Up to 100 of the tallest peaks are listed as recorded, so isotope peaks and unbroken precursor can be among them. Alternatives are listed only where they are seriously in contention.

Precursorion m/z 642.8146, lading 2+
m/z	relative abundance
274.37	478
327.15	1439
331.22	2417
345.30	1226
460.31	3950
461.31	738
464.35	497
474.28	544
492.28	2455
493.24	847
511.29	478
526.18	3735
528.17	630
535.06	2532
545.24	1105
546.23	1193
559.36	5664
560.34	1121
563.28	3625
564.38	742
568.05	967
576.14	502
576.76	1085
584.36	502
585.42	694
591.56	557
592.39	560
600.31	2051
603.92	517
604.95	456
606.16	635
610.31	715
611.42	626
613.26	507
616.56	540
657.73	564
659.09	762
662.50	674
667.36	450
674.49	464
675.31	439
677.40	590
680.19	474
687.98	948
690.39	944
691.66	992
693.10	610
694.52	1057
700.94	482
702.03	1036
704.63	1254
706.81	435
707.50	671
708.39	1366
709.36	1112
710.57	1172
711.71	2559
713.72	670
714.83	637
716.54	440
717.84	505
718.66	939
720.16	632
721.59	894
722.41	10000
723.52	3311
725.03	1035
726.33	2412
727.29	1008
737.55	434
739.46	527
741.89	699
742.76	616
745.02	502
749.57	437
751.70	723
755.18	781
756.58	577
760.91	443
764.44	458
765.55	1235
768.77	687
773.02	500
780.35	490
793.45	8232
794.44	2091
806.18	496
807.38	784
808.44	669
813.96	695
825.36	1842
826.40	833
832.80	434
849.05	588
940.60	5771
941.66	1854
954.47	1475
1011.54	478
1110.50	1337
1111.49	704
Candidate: DTQFAYVEGVR - 0.99
Mods: none | Formula: C57H85N15O19 | Matched intensity: 59% | Protein match: Fructose-bisphosphate aldolase (fba1, P36580) | Position in protein: 290-300 | Observed mass: 1283.615 Da | Residues the ladder does not order: D1-T2
Interpreted peaks: 274.37 (y2); 331.22 (y3); 460.31 (y4); 559.36 (y5); 722.41 (y6); 793.45 (y7); 940.60 (y8); 535.06 (y9²⁺); 345.30 (b3); 492.28 (b4); 563.28 (b5); 726.33 (b6); 825.36 (b7); 954.47 (b8); 1011.54 (b9); 1110.50 (b10); 327.15 (b3-H2O); 474.28 (b4-H2O); 545.24 (b5-H2O); 546.23 (b5-NH3); 708.39 (b6-H2O); 807.38 (b7-H2O); 461.31 (y4 isotope); 493.24 (b4 isotope); 560.34 (y5 isotope); 564.38 (b5 isotope); 723.52 (y6 isotope); 727.29 (b6 isotope); 794.44 (y7 isotope); 826.40 (b7 isotope); 941.66 (y8 isotope); 1111.49 (b10 isotope)

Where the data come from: The analysed material came from Schizosaccharomyces pombe OY26. Digestion enzyme: Asp-N. Spectra were acquired by CID fragmentation; the instrument was LTQ Orbitrap Elite. Fragment m/z values are accurate only to about 0.5.